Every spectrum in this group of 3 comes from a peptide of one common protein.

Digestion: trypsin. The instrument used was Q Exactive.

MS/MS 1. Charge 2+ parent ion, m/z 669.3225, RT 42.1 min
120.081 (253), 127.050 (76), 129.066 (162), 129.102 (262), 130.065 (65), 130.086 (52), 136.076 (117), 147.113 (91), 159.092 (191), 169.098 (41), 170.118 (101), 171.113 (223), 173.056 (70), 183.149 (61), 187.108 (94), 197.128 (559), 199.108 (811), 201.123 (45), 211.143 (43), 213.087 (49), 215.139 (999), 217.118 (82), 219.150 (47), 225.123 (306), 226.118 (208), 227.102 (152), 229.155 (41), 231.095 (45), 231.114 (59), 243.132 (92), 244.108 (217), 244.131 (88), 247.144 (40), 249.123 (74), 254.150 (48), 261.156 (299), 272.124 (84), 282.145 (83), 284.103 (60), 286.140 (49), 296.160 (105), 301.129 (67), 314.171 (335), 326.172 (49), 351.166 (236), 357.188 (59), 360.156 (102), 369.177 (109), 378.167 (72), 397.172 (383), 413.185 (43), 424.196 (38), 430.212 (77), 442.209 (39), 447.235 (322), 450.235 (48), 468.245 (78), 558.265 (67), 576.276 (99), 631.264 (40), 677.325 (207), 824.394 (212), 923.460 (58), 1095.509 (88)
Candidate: EIGDVFTEWNK, probability 0.99
Interpreted peaks: a2 at 215.139; b4-18 at 397.172; y3 at 447.235; b2-18 at 225.123; y2 at 261.156; y1-18 at 129.102; immonium F at 120.081; internal-IG at 171.113; y6 at 824.394; y5 at 677.325; immonium W at 159.092; internal-FTE-18 at 360.156; y4 at 576.276; b2 at 243.132; y1 at 147.113; y9 at 1095.509; y2-17 at 244.131; internal-GDV at 272.124; b3-18 at 282.145; y3-17 at 430.212; internal-FT at 249.123; internal-FTE at 378.167; internal-GD at 173.056; y4-18 at 558.265; internal-WN at 301.129; internal-FT-18 at 231.114; y7 at 923.460; y1-17 at 130.086; internal-IGD at 286.140; internal-TE-18 at 213.087; internal-VF-28 at 219.150; internal-TE at 231.095; internal-VF at 247.144

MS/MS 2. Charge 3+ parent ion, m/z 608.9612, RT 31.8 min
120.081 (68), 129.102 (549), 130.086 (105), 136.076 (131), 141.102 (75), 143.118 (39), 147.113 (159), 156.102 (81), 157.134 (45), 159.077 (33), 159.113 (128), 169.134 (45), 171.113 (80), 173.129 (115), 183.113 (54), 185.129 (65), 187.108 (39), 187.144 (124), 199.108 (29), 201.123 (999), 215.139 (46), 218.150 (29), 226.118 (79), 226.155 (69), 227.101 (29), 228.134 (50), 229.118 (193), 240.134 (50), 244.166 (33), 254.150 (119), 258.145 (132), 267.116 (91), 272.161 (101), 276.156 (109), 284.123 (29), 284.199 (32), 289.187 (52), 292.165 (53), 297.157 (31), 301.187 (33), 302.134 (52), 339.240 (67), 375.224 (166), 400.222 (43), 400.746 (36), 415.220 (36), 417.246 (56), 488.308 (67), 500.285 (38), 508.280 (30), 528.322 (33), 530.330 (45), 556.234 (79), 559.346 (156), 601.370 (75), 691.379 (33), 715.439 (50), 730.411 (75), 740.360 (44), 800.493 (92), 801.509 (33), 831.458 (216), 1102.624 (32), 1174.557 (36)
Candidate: DIMYKNDDDGVAIVEK, probability 0.99
Interpreted peaks: a2 at 201.123; y1-18 at 129.102; b2 at 229.118; y3 at 375.224; y1 at 147.113; y5 at 559.346; y2-18 at 258.145; immonium Y at 136.076; y2 at 276.156; y1-17 at 130.086; y4 at 488.308; internal-GVA at 228.134; y7 at 715.439; y11 at 1174.557; internal-VAI at 284.199

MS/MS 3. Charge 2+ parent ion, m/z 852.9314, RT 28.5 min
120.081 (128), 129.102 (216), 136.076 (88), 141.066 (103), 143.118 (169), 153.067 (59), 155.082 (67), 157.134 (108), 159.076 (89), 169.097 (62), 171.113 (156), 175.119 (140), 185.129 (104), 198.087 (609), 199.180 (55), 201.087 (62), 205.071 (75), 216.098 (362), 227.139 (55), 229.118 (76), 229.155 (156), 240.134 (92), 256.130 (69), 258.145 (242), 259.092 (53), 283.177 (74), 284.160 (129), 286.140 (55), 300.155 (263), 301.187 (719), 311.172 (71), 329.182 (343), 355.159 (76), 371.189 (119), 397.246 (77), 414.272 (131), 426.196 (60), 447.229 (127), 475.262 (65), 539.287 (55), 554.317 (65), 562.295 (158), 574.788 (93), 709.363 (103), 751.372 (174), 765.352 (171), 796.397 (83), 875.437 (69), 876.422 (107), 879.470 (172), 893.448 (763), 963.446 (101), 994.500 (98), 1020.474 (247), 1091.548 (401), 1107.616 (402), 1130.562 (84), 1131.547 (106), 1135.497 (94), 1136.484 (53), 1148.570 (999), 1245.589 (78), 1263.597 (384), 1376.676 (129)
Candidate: ASGLLDGPTPSFSGDRK, probability 0.99
Interpreted peaks: y11 at 1148.570; y8 at 893.448; a4 at 301.187; b3-18 at 198.087; y10 at 1091.548; y12 at 1263.597; b3 at 216.098; b4 at 329.182; internal-SGL at 258.145; y1-18 at 129.102; internal-GL-28 at 143.118; y5 at 562.295; internal-GL at 171.113; y13 at 1376.676; immonium F at 120.081; y8^2 at 447.229; y8-17 at 876.422; y11-17 at 1131.547; b2-18 at 141.066; y6 at 709.363; y9 at 994.500; y11^2 at 574.788; internal-SGL-18 at 240.134; b2 at 159.076; y11-18 at 1130.562; y7 at 796.397; y12-18 at 1245.589; internal-LD at 229.118; b4-18 at 311.172; internal-GPT at 256.130; y8-18 at 875.437; internal-GP at 155.082; y4 at 475.262; internal-LDG at 286.140; b6-18 at 539.287

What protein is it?
6-phosphogluconate dehydrogenase, decarboxylating (AA0117_g11404, A0A177D5X7, Alternaria alternata).

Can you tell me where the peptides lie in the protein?
EIGDVFTEWNK (218-228), DIMYKNDDDGVAIVEK (241-256), ASGLLDGPTPSFSGDRK (303-319).

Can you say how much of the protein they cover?
Of 492 residues, they cover 44 (9%).